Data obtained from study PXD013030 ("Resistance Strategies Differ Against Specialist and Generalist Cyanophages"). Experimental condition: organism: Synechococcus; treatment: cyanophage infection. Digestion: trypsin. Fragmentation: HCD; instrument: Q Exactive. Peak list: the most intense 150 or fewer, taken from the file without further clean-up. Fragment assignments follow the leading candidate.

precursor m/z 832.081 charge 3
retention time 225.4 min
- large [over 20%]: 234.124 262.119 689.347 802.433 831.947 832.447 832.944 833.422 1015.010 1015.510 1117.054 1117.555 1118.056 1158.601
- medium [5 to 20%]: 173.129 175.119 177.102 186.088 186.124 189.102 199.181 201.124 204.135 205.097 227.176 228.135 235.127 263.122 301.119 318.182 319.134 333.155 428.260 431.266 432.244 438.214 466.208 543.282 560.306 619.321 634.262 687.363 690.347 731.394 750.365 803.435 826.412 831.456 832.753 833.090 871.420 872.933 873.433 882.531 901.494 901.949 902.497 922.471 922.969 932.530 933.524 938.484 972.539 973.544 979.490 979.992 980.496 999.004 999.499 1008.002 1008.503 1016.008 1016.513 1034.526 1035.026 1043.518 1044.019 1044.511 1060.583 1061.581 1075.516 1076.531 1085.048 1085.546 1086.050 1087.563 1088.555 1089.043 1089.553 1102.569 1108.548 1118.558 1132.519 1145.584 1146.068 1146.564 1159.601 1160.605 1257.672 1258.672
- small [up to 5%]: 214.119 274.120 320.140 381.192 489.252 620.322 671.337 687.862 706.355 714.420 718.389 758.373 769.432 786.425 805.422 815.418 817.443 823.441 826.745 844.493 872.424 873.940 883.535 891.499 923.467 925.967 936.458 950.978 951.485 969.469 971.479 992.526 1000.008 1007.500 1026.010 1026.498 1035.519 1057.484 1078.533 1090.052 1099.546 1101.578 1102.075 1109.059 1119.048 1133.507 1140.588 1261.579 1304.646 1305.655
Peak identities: {"204.135": "y2+", "318.182": "y3+", "431.266": "y4+", "786.425": "y14++", "950.978": "y17++", "1008.002": "y18++", "1043.518": "y19++", "1117.054": "y20++", "205.097": "b2+", "262.119": "b3+", "186.124": "y2-H2O+", "671.337": "y6-NH3+", "1140.588": "y11-NH3+", "999.004": "y18-H2O++", "1034.526": "y19-H2O++", "1108.548": "y20-NH3++", "177.102": "a2+", "234.124": "a3+", "333.155": "int FAN", "235.127": "a3+ isotope", "263.122": "b3+ isotope", "951.485": "y17++ isotope", "999.499": "y18-H2O++ isotope", "1000.008": "y18-H2O++ 2nd isotope", "1008.503": "y18++ isotope", "1035.026": "y19-H2O++ isotope", "1035.519": "y19-H2O++ 2nd isotope", "1044.019": "y19++ isotope", "1117.555": "y20++ isotope", "1118.056": "y20++ 2nd isotope", "1118.558": "y20++ 3rd isotope"}
Sequence: GFGFANVDDEK(+58.01)VADAVIEQLNGK, very weak